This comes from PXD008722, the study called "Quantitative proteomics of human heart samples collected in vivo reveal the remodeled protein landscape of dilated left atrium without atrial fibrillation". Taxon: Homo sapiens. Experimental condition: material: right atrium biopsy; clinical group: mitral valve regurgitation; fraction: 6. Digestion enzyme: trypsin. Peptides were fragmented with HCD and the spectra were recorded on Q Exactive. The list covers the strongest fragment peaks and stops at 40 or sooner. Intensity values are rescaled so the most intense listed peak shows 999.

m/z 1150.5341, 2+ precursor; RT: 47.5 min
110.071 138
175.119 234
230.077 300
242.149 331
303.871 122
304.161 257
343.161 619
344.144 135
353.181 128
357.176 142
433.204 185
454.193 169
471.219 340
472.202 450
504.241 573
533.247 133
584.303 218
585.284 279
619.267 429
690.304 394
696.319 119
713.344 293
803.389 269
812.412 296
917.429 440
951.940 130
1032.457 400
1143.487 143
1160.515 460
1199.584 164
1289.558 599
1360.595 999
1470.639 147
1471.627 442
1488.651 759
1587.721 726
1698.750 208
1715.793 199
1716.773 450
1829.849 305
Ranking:
1. NDLQLQ(+0.98)VQAEQDNLADAEER 95%
Calculated monoisotopic mass: 2299.0564 Da
Precursor mass error: -1.2 ppm
Share of listed intensity explained: 86%
Taxon: Homo sapiens
Neutral mass: 2299.054 Da
Residues the ladder does not order: N1-D2
Peak identities: y1 = 175.12; y2 = 304.16; y3 = 433.20; y4 = 504.24; y5 = 619.27; y6 = 690.30; y7 = 803.39; y8 = 917.43; y9 = 1032.46; y10 = 1160.52; y11 = 1289.56; y12 = 1360.60; y13 = 1488.65; y14 = 1587.72; y15 = 1716.77; y16 = 1829.85; b2 = 230.08; b3 = 343.16; b4 = 471.22; b5 = 584.30; b6 = 713.34; b7 = 812.41; y10-17 = 1143.49; y13-18 = 1470.64; y13-17 = 1471.63; y15-18 = 1698.75; b4-17 = 454.19; b6-17 = 696.32; internal LQ = 242.15; internal DLQ = 357.18